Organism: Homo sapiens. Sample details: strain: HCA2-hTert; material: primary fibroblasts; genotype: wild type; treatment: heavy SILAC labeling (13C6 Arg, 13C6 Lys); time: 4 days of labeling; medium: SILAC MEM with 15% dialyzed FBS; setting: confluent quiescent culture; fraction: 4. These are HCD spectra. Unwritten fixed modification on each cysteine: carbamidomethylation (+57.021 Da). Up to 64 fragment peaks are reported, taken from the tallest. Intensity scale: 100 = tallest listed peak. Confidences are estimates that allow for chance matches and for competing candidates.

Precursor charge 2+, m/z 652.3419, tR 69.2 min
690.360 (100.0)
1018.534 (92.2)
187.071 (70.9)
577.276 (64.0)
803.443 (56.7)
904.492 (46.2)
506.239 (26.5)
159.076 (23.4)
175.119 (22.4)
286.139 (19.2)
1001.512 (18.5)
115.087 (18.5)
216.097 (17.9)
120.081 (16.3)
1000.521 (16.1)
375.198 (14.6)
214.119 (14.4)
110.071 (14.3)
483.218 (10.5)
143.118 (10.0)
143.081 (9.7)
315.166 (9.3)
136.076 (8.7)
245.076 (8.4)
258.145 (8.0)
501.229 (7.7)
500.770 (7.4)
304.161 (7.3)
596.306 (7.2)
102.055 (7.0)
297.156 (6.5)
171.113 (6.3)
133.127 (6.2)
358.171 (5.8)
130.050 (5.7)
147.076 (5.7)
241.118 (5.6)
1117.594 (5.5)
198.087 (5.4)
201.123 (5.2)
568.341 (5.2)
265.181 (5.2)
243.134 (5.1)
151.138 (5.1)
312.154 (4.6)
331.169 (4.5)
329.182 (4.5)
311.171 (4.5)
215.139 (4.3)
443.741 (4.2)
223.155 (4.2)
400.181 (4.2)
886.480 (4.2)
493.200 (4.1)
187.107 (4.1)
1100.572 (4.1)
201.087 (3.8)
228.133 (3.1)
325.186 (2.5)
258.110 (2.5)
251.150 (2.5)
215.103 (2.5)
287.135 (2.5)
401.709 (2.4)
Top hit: DAVNTLLAMAER, probability 0.99
PTMs: none
Matched intensity: 82%
Backbone bonds with an ion: 10 of 11
Order not shown by the fragments: D1-A2
Fragment assignments:
| m/z | ion |
|---|---|
| 102.055 | immonium E |
| 143.118 | int AV-CO |
| 159.076 | a2 |
| 171.113 | int AV |
| 175.119 | y1 |
| 187.071 | b2 |
| 198.087 | int NT-H2O |
| 201.087 | int AE |
| 214.119 | int VN |
| 215.139 | int TL |
| 216.097 | int NT |
| 258.145 | a3 |
| 286.139 | b3 |
| 287.135 | y2-NH3 |
| 297.156 | int VNT-H2O |
| 304.161 | y2 |
| 311.171 | int NTL-H2O |
| 315.166 | int VNT |
| 329.182 | int NTL |
| 358.171 | y3-NH3 |
| 375.198 | y3 |
| 400.181 | b4 |
| 443.741 | y8-H2O^2+ |
| 483.218 | b5-H2O |
| 500.770 | y9-H2O^2+ |
| 501.229 | b5 |
| 506.239 | y4 |
| 577.276 | y5 |
| 596.306 | b6-H2O |
| 690.360 | y6 |
| 803.443 | y7 |
| 886.480 | y8-H2O |
| 904.492 | y8 |
| 1000.521 | b10 |
| 1001.512 | y9-NH3 |
| 1018.534 | y9 |
| 1100.572 | y10-NH3 |
| 1117.594 | y10 |